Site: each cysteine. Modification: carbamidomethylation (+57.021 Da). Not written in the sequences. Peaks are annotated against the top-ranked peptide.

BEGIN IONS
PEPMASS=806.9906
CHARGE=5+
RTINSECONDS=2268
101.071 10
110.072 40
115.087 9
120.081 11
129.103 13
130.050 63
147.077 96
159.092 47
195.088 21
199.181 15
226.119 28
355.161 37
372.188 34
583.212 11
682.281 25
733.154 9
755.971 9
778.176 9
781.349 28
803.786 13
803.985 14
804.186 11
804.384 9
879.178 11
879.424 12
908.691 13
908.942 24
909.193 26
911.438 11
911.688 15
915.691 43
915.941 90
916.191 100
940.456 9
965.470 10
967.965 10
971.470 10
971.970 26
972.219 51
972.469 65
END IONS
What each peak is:
y1: 147.077
y3: 372.188
b2: 195.088
b6: 583.212
b7: 682.281
b8: 781.349
y1-NH3: 130.050
y3-NH3: 355.161
Q immonium: 101.071
H immonium: 110.072
F immonium: 120.081
W immonium: 159.092
Candidate sequences:
1. HGTDDGVVWMNWKGSWYSMRKMSMKIRPFFPQQ	weak, 60%
Precursor neutral mass: 4029.917 Da

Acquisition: Sample from Homo sapiens. Sample details: material: blood plasma; clinical group: obesity; extract: undepleted plasma digest. Ion dissociation was performed by HCD.